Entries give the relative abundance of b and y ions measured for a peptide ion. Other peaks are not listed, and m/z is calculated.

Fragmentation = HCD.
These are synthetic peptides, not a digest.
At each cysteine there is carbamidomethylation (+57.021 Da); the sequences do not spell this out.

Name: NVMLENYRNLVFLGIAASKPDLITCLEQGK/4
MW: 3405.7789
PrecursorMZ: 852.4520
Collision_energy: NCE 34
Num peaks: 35
147.11 16 y1
204.13 22 y2
214.12 67 b2
332.19 26 y3
345.16 33 b3
418.20 5 y7^2+
458.24 11 b4
461.24 17 y4
567.77 28 b9^2+
574.32 15 y5
624.31 38 b10^2+
637.33 9 y11^2+
673.85 15 b11^2+
701.37 16 y12^2+
734.35 23 y6
744.41 7 b20^3+
744.89 12 y13^2+
747.38 5 b12^2+
780.41 20 y14^2+
815.93 29 y15^2+
835.40 43 y7
872.47 19 y16^2+
900.98 49 y17^2+
957.52 19 y18^2+
1021.55 11 y27^3+
1031.06 29 y19^2+
1061.57 13 y9
1065.23 21 y28^3+
1134.54 22 b9
1173.62 10 b21^2+
1247.62 15 b10
1273.65 100 y11
1346.69 23 b11
1493.76 11 b12
1559.81 7 y14

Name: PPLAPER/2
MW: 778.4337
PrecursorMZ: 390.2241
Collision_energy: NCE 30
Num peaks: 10
175.12 16 y1
195.11 5 b2
308.20 2 b3
341.70 91 y6^2+
379.23 5 b4
401.21 22 y3
472.25 53 y4
585.34 48 y5
605.33 3 b6
682.39 100 y6

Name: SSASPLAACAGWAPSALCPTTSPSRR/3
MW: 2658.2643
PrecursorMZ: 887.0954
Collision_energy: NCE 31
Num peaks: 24
175.07 7 b2
175.12 8 y1
333.14 5 b4
352.20 1 y6^2+
430.19 3 b5
451.25 7 y8^2+
531.26 4 y9^2+
543.28 2 b6
614.31 5 b7
685.35 2 b8
715.36 20 y13^2+
750.88 18 y14^2+
843.92 10 y15^2+
872.43 35 y16^2+
907.95 25 y17^2+
987.97 44 y18^2+
1023.49 61 y19^2+
1059.00 53 y20^2+
1061.52 2 y9
1115.55 19 y21^2+
1164.07 100 y22^2+
1243.08 8 b25^2+
1243.11 8 y24^2+
1429.72 3 y13

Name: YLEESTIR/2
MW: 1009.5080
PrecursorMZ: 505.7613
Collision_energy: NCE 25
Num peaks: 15
175.12 3 y1
238.65 1 y4^2+
277.15 33 b2
288.20 2 y2
367.69 1 y6^2+
389.25 3 y3
406.20 5 b3
424.23 4 y7^2+
476.28 12 y4
535.24 1 b4
605.33 23 y5
622.27 1 b5
723.32 1 b6
734.37 100 y6
847.45 14 y7

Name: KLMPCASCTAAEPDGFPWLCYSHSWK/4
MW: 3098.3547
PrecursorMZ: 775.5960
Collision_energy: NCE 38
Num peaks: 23
147.11 83 y1
242.19 28 b2
315.66 19 b5^2+
333.19 44 y2
373.23 90 b3
420.22 58 y3
525.23 13 b9^2+
557.28 60 y4
630.31 36 b5
633.79 15 y9^2+
644.32 71 y5
682.32 33 y10^2+
701.35 41 b6
788.38 38 b7
807.38 45 y6
890.40 19 y14^2+
917.40 29 b17^2+
967.41 82 y7
1049.46 28 b9
1080.49 65 y8
1120.49 20 b10
1266.57 35 y9
1363.63 100 y10

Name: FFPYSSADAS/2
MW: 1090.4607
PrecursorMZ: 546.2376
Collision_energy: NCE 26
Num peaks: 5
106.05 38 y1
177.09 36 y2
295.14 84 b2
797.33 100 y8
915.39 58 b8

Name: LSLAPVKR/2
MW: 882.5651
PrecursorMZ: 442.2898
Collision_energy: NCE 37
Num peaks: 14
175.12 36 y1
201.12 34 b2
250.17 34 y4^2+
285.69 12 y5^2+
303.21 7 y2
314.21 3 b3
385.24 3 b4
385.75 4 y7^2+
402.28 8 y3
499.34 100 y4
570.37 57 y5
581.37 1 b6
683.46 38 y6
770.49 46 y7

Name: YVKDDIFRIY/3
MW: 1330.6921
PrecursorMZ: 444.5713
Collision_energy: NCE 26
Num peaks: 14
182.08 72 y1
295.17 4 y2
299.67 8 y4^2+
311.15 12 b5^2+
451.27 19 y3
519.27 10 b8^2+
535.29 21 y8^2+
575.82 12 b9^2+
584.82 20 y9^2+
598.33 100 y4
621.29 40 b5
711.42 4 y5
734.37 7 b6
941.47 8 y7

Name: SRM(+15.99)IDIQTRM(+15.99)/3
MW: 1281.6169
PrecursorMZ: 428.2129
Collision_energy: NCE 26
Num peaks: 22
166.05 5 y1
196.09 3 b3^2+
212.10 2 y3^2+
244.14 3 b2
252.63 1 b4^2+
276.13 4 y4^2+
310.15 36 b5^2+
322.15 4 y2
332.68 4 y5^2+
366.69 5 b6^2+
390.19 1 y6^2+
391.18 13 b3
423.20 52 y3
430.72 1 b7^2+
504.26 17 b4
551.26 61 y4
559.29 4 b9^2+
619.29 100 b5
664.34 15 y5
732.37 17 b6
779.37 5 y6
860.43 1 b7

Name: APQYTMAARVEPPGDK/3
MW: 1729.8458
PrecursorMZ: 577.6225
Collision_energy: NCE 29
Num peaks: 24
147.11 13 y1
169.10 17 b2
262.14 5 y2
297.16 5 b3
319.16 1 y3
416.21 7 y4
460.22 3 b4
484.76 4 y9^2+
513.27 44 y5
520.28 13 y10^2+
585.80 17 y11^2+
609.80 1 b11^2+
636.32 42 y12^2+
642.31 2 y6
658.33 2 b12^2+
717.86 100 y13^2+
741.38 2 y7
781.89 64 y14^2+
792.88 1 b15^2+
830.41 8 y15^2+
968.52 2 y9
1039.55 2 y10
1170.59 2 y11
1271.64 2 y12

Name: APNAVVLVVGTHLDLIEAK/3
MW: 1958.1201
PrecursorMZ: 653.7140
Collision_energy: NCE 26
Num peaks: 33
147.11 9 y1
169.10 20 b2
218.15 26 y2
283.14 22 b3
347.19 3 y3
354.18 31 b4
453.25 27 b5
460.28 2 y4
469.77 5 y8^2+
520.29 5 y9^2+
548.80 13 y10^2+
552.31 10 b6
573.36 7 y5
579.84 5 b12^2+
598.34 21 y11^2+
647.87 21 y12^2+
665.40 7 b7
688.39 8 y6
693.89 2 b14^2+
704.41 46 y13^2+
750.43 4 b15^2+
753.95 100 y14^2+
764.47 8 b8
801.47 29 y7
803.48 70 y15^2+
839.00 41 y16^2+
871.50 5 b17^2+
896.02 73 y17^2+
938.53 9 y8
1039.58 4 y9
1096.60 16 y10
1195.67 11 y11
1294.74 3 y12